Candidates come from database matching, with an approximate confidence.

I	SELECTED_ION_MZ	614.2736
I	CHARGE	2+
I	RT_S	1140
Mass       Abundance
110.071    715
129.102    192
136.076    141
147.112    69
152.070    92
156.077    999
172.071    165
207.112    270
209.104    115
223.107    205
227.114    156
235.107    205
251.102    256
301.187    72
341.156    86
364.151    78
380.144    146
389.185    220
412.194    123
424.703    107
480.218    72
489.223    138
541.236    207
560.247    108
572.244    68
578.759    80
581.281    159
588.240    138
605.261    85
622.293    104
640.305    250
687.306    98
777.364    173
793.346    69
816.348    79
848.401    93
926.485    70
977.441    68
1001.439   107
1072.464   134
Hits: no reliable match

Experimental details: Source species: Marchantia polymorpha. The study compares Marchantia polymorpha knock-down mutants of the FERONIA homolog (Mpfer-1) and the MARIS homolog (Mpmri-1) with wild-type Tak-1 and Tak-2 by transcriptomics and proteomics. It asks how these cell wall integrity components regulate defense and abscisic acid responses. Conditions of this sample: run type: fraction series; material: thallus with rhizoids; pooled conditions: Tak-1, Tak-2, Mpfer-1, Mpmri-1; extract: strong cation exchange fractionation; fraction: SCX fraction 6. The digestion used trypsin. The peptide ions were fragmented by HCD; the mass spectrometer was Q Exactive Plus.